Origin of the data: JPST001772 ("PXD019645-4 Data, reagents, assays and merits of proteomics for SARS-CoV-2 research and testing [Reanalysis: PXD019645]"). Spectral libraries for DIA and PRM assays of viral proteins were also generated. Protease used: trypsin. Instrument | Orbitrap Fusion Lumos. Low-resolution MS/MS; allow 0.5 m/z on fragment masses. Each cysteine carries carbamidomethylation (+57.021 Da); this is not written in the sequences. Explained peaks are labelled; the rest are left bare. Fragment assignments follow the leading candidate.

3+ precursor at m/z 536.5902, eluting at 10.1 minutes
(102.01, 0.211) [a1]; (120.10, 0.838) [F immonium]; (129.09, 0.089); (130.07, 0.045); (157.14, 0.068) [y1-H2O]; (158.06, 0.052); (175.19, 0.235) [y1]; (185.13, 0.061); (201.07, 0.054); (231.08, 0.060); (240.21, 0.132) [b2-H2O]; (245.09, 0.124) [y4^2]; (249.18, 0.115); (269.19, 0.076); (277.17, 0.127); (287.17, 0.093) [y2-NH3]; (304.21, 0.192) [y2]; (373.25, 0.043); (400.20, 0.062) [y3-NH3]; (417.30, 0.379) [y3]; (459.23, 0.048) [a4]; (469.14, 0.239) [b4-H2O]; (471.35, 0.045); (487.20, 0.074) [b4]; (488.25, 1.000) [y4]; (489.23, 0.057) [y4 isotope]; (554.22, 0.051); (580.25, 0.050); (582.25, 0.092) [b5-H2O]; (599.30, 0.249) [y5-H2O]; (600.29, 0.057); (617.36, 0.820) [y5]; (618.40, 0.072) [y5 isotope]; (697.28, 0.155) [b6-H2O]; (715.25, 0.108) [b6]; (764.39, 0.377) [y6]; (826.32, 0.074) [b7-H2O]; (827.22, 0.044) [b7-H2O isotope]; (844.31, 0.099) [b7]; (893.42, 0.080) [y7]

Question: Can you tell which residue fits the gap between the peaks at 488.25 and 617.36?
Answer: The spacing comes out at 129.11. That corresponds to glutamate (E), residue mass 129.04.

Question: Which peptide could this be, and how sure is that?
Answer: EKNDLDEFEALER
Reliability: 99%

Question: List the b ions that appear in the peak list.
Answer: b4, b6 and b7.

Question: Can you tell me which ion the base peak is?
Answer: The peak at m/z 488.25 comes from y4, that is, the last 4 residues (ALER), charge 1+.

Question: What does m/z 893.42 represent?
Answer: The m/z 893.42 peak is y7, meaning the last 7 residues (EFEALER), charge 1+.